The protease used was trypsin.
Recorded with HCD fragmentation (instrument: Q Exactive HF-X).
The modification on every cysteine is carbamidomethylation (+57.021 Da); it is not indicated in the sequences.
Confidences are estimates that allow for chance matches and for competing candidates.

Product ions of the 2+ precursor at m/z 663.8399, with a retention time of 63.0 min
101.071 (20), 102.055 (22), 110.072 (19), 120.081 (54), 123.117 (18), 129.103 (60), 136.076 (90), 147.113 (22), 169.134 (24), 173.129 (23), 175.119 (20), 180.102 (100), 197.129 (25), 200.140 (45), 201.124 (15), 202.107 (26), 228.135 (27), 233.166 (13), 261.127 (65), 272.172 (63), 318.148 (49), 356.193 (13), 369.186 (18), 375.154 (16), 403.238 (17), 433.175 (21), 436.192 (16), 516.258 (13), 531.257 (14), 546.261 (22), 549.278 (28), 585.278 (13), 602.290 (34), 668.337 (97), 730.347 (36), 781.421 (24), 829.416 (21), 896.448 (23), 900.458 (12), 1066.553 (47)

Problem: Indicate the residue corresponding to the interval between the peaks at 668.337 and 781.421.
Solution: The step is 113.084; leucine or isoleucine (L/I) has residue mass 113.084 and matches it.

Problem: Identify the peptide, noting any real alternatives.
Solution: IM(+15.99)GLDLPSGGHLT [near certain, 99%]

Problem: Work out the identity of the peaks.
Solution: y1-H2O (102.055), imm H (110.072), b2-CH4SO (197.129), b2 (261.127), b3 (318.148), M(+15.99)GLD internal (433.175), PSGGH internal (436.192), b5 (546.261), PSGGHL internal (549.278), y7 (668.337), y8 (781.421), y9 (896.448), b9 (900.458), y11 (1066.553)

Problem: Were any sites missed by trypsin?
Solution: Count: 0.